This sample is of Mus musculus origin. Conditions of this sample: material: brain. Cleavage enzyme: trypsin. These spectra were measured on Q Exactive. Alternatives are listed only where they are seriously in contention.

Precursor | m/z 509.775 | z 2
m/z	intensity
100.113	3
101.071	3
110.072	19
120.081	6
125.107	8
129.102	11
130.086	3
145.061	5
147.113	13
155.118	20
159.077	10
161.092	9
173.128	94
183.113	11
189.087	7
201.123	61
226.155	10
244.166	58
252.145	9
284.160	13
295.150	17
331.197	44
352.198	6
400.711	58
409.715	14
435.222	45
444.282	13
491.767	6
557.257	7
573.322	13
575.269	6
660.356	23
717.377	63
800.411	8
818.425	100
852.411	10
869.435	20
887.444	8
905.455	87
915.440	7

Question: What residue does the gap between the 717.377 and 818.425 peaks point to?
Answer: The spacing comes out at 101.048. That corresponds to threonine (T), residue mass 101.048.

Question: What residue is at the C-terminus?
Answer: Lysine, i.e. K.

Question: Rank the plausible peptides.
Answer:
* LSTGSELSPK (firm)

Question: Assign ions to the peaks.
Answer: {"y8": 818.425, "a2": 173.128, "y9": 905.455, "y7": 717.377, "b2": 201.123, "y2": 244.166, "y8-H2O²⁺": 400.711, "y3": 331.197, "y6": 660.356, "y8²⁺": 409.715, "y1": 147.113, "b3-H2O": 284.160, "y4": 444.282, "y5": 573.322, "y1-H2O": 129.102, "b2-H2O": 183.113, "internal TG": 159.077, "y2-H2O": 226.155, "internal ST-CO": 161.092, "y8-H2O": 800.411, "y9-H2O": 887.444, "internal ST": 189.087, "b6-H2O": 557.257, "b6": 575.269, "internal GS": 145.061, "y1-NH3": 130.086}